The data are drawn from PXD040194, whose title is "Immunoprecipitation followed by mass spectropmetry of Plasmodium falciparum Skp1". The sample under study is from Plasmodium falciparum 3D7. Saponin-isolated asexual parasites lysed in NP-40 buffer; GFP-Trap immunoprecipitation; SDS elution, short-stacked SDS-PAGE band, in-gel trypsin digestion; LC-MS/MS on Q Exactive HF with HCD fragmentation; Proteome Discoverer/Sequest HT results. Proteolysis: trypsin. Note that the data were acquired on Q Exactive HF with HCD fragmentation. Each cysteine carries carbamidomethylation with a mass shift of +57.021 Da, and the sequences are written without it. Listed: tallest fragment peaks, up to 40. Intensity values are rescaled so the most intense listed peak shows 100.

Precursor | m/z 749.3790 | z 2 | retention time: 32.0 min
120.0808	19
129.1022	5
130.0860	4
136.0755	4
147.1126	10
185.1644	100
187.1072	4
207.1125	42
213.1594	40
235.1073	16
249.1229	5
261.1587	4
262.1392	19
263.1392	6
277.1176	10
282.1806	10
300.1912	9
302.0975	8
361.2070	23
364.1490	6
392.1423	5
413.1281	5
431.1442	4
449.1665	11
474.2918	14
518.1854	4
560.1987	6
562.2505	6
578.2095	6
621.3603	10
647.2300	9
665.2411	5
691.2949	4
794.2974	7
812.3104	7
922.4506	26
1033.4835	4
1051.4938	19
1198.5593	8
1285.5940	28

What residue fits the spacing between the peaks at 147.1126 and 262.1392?
Taking the difference yields 115.0266, in agreement with aspartate (D), residue mass 115.0269.

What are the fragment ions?
120.0808 = immonium F, 129.1022 = y(1)-H2O, 130.0860 = y(1)-NH3, 147.1126 = y(1), 185.1644 = a(2), 187.1072 = int(VS), 207.1125 = int(SF-CO), 213.1594 = b(2), 235.1073 = int(SF), 249.1229 = int(FE-CO), 261.1587 = int(FI), 262.1392 = y(2), 277.1176 = int(FE), 282.1806 = b(3)-H2O, 300.1912 = b(3), 302.0975 = int(EGD), 361.2070 = y(3), 364.1490 = int(SFE), 392.1423 = int(DEF), 449.1665 = int(FEGD), 474.2918 = y(4), 621.3603 = y(5), 922.4506 = y(8), 1033.4835 = y(9)-H2O, 1051.4938 = y(9), 1198.5593 = y(10), 1285.5940 = y(11)

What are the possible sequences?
{"LVSFEGDEFIVDK": "secure"}

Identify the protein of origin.
Suppressor of kinetochore protein 1, putative (PF3D7_1367000, Q8ID38), residues 8 to 20.

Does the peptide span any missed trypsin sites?
Missed sites: 0.

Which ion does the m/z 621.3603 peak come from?
The ion y(5) gives the peak at m/z 621.3603; it corresponds to the last 5 residues (FIVDK), charge 1+.